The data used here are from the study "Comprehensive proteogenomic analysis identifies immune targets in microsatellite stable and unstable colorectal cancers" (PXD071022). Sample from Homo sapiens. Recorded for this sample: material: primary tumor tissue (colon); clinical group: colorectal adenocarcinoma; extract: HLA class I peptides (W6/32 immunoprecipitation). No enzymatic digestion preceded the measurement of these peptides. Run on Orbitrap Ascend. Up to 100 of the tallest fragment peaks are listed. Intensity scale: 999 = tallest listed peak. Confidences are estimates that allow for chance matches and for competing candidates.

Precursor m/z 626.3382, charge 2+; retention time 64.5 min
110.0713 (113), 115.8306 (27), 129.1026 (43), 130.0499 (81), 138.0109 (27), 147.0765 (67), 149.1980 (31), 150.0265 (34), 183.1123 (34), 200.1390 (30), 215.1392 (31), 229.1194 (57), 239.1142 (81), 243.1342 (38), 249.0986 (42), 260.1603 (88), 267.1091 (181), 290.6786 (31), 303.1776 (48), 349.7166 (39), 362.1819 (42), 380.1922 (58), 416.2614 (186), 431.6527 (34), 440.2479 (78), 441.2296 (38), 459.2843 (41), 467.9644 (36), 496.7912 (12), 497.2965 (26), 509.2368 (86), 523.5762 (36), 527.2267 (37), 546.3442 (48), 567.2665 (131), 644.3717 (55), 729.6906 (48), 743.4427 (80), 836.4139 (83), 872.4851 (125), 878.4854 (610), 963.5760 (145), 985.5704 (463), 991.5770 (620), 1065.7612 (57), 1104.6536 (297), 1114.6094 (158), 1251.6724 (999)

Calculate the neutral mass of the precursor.
The m/z less the proton mass (1.00728), all multiplied by 2, is 1250.662 Da.

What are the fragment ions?
1251.6724 → p
985.5704 → y8
416.2614 → y3
267.1091 → b2
1114.6094 → y9
872.4851 → y7
110.0713 → Imm-H
509.2368 → b4
836.4139 → b7
239.1142 → a2
743.4427 → y6
380.1922 → b3
644.3717 → y5
249.0986 → b2-H2O
362.1819 → b3-H2O

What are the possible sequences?
#1 HEIEVIDQRL: confident

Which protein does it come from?
YEATS domain-containing protein 2 (YEATS2, Q9ULM3), residues 59 to 68.